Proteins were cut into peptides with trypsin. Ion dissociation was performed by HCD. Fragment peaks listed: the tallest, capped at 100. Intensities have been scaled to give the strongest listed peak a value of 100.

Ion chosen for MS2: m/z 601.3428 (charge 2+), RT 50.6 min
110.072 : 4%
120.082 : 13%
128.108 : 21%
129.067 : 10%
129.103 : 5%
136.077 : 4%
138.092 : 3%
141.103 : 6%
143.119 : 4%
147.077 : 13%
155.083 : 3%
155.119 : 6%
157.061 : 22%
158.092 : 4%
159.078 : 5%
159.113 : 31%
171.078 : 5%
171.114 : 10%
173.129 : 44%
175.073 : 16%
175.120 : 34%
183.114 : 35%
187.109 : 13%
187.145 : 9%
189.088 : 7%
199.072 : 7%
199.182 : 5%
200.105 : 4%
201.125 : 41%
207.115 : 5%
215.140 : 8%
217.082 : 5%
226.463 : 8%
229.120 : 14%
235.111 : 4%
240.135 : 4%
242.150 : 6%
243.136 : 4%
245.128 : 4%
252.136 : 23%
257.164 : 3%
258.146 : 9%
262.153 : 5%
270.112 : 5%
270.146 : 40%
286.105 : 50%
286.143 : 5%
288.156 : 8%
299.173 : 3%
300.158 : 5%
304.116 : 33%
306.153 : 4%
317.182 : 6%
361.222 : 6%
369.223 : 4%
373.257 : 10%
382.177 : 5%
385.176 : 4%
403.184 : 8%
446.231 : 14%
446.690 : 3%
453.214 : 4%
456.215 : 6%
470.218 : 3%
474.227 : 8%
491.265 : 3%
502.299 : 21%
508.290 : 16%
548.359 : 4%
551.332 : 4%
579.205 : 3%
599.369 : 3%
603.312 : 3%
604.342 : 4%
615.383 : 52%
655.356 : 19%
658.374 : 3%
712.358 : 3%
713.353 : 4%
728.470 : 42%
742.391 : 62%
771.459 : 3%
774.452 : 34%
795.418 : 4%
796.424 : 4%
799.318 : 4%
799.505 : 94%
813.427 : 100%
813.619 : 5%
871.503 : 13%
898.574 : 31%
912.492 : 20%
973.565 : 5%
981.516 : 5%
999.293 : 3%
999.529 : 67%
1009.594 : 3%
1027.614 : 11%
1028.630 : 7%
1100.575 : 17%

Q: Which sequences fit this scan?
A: SSEVAILEVVR - confident

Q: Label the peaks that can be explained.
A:
ion	m/z
y1	175.120
y3	373.257
y4	502.299
y5	615.383
y6	728.470
y7	799.505
y8	898.574
y9	1027.614
b2	175.073
b3	304.116
b4	403.184
b5	474.227
y1-NH3	158.092
y2-NH3	257.164
b2-H2O	157.061
b3-H2O	286.105
b4-H2O	385.176
b5-H2O	456.215
a2	147.077
internal-EVA	300.158
Likely also present: VTSVASFFVSR, 2+, precursor 600.32. Ions: b2 201.125, y2 262.153, b3 288.156, y3 361.222, y4 508.290, y5 655.356, y6 742.391, y7 813.427, y8 912.492, y9 999.529, y10 1100.575